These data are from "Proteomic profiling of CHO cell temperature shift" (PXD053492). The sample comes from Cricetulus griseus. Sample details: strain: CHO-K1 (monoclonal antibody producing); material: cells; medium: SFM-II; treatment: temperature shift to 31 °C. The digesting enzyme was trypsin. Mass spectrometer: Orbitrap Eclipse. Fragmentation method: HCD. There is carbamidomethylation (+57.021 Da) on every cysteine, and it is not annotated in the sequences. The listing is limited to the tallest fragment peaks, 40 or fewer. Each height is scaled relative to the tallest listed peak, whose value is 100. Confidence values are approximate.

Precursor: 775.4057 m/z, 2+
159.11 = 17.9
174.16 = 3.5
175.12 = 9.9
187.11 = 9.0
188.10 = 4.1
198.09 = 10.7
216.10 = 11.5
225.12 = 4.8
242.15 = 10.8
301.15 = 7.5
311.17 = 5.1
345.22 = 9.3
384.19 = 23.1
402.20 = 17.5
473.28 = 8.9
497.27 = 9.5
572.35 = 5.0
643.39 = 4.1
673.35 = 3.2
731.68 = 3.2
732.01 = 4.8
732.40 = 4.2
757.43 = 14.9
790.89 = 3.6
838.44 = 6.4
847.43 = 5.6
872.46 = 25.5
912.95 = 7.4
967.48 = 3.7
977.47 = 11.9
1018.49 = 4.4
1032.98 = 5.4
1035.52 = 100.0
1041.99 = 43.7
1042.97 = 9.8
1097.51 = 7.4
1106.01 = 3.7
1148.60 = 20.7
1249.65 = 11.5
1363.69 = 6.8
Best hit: SVNTIYDNAVQGLR
Certainty: fairly high
Modified residues: none; Chemical formula: C66H108N20O23; Theoretical neutral mass: 1548.7896 Da; Error: +4.7 ppm; Matched intensity: 70%; Backbone bonds with an ion: 11 of 13; Neutral mass: 1548.797 Da; Order not fixed by the main ion series: S1-V2, G12-L13
Explained peaks:
159.11  a2
175.12  y1
187.11  b2
188.10  NT-CO internal
198.09  NT-H2O internal
216.10  NT internal
301.15  b3
345.22  y3
384.19  b4-H2O
402.20  b4
473.28  y4
497.27  b5-H2O
572.35  y5
643.39  y6
673.35  y12-H2O 2+
757.43  y7
872.46  y8
1018.49  y9-NH3
1035.52  y9
1148.60  y10
1249.65  y11
1363.69  y12